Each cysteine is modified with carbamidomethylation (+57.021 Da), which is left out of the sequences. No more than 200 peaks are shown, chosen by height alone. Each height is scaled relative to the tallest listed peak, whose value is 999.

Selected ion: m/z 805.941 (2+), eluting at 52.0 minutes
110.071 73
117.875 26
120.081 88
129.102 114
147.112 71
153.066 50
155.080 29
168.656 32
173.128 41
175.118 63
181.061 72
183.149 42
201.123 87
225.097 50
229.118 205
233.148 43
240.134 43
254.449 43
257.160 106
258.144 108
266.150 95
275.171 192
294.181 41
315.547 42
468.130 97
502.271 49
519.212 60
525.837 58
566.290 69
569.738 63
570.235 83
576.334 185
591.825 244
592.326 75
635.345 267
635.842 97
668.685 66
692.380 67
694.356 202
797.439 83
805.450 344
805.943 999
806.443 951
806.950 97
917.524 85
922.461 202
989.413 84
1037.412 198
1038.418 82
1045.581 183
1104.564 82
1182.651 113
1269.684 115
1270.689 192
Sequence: DLISHQDILSTIQK
Assignment confidence: near certain
Mods: none
Molecular formula: C70H119N19O24
Calculated mass: 1609.8675 Da
Explained intensity: 70%
Source protein: Replication factor C subunit 5 (RFC5, P40937)
Position in protein: 33-46
Precursor neutral mass: 1609.867 Da
Fragment annotation:
prec^2 805.943
prec^2+i 806.443
y11^2 635.345
y10^2 591.825
b2 229.118
b6 694.356
b8 922.461
y2 275.171
y5 576.334
y9 1045.581
y11 1269.684
y1-H2O 129.102
y10 1182.651
y2-NH3 258.144
y2-H2O 257.160
prec^2+2i 806.950
y11^2+i 635.842
a2 201.123
y8 917.524
prec-NH3^2 797.439
b10-H2O 1104.564
y10^2+i 592.326
imm(H) 110.071
y1 147.112
b5 566.290
SH internal 225.097

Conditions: Sample: Homo sapiens. MS/MS fragmentation: HCD.